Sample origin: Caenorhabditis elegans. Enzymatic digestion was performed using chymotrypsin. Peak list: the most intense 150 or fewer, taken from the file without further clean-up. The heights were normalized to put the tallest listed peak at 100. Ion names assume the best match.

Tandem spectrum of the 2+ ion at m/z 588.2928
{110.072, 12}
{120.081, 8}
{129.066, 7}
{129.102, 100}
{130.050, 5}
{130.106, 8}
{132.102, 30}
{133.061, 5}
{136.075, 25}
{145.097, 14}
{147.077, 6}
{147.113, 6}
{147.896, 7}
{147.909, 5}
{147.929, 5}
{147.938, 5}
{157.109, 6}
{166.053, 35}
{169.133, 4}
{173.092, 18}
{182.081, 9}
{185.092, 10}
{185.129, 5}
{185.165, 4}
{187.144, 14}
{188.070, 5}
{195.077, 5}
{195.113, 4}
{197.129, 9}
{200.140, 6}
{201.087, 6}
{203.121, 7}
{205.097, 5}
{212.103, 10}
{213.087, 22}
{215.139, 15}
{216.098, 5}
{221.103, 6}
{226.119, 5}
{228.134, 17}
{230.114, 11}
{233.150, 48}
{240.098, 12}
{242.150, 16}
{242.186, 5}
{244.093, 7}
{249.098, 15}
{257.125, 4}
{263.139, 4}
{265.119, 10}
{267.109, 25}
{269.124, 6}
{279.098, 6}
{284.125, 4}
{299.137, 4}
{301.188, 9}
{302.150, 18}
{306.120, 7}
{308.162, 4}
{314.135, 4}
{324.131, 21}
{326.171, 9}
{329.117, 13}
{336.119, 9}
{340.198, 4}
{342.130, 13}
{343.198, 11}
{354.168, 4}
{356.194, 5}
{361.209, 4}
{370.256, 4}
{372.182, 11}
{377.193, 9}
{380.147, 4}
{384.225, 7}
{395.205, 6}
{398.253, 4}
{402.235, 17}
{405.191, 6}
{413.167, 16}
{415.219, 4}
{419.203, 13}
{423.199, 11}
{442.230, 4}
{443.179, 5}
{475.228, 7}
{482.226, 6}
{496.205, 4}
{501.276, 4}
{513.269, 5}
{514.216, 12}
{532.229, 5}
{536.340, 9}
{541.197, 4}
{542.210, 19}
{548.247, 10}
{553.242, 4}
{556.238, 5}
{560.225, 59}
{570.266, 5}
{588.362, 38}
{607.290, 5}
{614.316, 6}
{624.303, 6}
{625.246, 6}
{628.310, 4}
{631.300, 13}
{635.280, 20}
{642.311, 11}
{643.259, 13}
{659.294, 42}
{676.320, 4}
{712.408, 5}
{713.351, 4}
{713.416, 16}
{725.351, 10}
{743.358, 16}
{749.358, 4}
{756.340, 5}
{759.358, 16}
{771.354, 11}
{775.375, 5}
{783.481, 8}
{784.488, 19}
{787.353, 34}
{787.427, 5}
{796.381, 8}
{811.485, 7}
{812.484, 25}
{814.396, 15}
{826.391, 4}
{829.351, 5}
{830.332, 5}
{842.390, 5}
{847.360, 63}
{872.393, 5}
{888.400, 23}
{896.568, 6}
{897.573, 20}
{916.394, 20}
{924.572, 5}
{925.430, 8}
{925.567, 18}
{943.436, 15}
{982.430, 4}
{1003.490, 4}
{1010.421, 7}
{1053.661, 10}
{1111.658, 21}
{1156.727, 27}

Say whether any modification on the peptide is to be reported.
No, there is none to report.

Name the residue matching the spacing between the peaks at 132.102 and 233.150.
The gap amounts to 101.048; the matching residue is threonine (T) at residue mass 101.048.

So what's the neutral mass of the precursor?
1174.571 Da, the result of (m/z minus 1.00728) times 2.

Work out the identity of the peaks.
132.102 (y1); 233.150 (y2); 1003.490 (y9); 173.092 (b2); 301.188 (b3); 402.235 (b4); 614.316 (b6); 743.358 (b7); 372.182 (b7 2+); 814.396 (b8); 943.436 (b9); 215.139 (y2-H2O); 415.219 (y4-H2O); 659.294 (y6-H2O); 756.340 (y7-H2O); 384.225 (b4-H2O); 725.351 (b7-H2O); 796.381 (b8-H2O); 925.430 (b9-H2O); 145.097 (a2)

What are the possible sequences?
#1 TAKTPDEAETI | 0.99

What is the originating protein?
HotDog ACOT-type domain-containing protein (CELE_T07D3.9, O16725), residues 220 to 230.

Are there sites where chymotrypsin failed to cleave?
Zero missed sites.